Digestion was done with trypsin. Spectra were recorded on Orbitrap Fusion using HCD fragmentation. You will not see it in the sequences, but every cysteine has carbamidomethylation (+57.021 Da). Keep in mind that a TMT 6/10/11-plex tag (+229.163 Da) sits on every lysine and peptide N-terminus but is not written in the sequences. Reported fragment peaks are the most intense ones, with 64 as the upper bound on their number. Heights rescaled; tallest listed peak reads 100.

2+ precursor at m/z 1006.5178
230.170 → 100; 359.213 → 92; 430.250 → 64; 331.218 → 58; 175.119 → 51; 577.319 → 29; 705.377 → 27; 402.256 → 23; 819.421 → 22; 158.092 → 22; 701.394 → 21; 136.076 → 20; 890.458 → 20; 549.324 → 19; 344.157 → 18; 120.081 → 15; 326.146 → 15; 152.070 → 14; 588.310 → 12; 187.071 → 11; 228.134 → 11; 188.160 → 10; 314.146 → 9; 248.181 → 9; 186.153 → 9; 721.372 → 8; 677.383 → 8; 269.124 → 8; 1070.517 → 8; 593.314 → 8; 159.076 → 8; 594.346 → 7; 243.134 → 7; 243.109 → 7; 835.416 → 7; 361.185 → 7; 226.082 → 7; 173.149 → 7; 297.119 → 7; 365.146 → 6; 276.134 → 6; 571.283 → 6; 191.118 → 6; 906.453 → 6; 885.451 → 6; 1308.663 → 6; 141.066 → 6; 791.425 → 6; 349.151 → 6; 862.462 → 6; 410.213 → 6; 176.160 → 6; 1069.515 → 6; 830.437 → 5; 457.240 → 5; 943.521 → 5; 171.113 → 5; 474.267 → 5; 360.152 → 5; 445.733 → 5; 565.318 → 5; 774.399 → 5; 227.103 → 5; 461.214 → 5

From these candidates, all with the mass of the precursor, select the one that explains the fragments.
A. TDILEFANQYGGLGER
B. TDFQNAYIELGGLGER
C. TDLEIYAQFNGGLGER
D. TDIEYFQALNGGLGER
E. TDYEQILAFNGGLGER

B
Ion matches (b and y): 5 for A, 13 for B, 5 for C, 5 for D and 5 for E.

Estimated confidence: almost certain, 99%
Matched peaks:
m/z 120.081: immonium F
m/z 136.076: immonium Y
m/z 158.092: y1-NH3
m/z 175.119: y1
m/z 228.134: int. LGG
m/z 230.170: tag ion
m/z 314.146: int. QNA
m/z 331.218: b1
m/z 344.157: y3-NH3
m/z 349.151: int. NAY
m/z 361.185: y3
m/z 457.240: y4-NH3
m/z 461.214: int. FQNA
m/z 474.267: y4
m/z 565.318: a3
m/z 571.283: y6-NH3
m/z 588.310: y6
m/z 593.314: b3
m/z 701.394: y7
m/z 721.372: b4
m/z 830.437: y8
m/z 835.416: b5
m/z 906.453: b6
m/z 943.521: y9
m/z 1069.515: b7